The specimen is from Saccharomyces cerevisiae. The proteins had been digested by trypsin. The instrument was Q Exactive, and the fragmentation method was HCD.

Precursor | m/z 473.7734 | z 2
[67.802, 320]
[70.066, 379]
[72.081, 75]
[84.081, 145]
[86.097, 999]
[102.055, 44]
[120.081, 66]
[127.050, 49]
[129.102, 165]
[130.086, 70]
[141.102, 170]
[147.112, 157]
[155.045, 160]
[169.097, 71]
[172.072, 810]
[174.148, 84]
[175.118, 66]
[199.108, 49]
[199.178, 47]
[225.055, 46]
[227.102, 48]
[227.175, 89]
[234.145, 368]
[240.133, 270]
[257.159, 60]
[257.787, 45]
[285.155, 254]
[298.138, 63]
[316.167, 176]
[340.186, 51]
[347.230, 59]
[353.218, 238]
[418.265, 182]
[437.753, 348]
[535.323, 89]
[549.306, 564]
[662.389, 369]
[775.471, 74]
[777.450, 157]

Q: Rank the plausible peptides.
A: GNLLMAISK (almost certain, 99%)

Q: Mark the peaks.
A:
| m/z | ion |
|---|---|
| 84.081 | K-NH3 immonium |
| 86.097 | L/I immonium |
| 129.102 | y(1)-H2O |
| 130.086 | y(1)-NH3 |
| 147.112 | y(1) |
| 155.045 | b(2)-NH3 |
| 172.072 | b(2) |
| 199.178 | internal-LL-CO |
| 227.175 | internal-LL |
| 234.145 | y(2) |
| 257.159 | a(3) |
| 285.155 | b(3) |
| 316.167 | internal-LMA |
| 347.230 | y(3) |
| 418.265 | y(4) |
| 549.306 | y(5) |
| 662.389 | y(6) |
| 775.471 | y(7) |

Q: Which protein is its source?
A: Polyadenylation factor subunit 2 (PFS2, P42841), residues 274 to 282.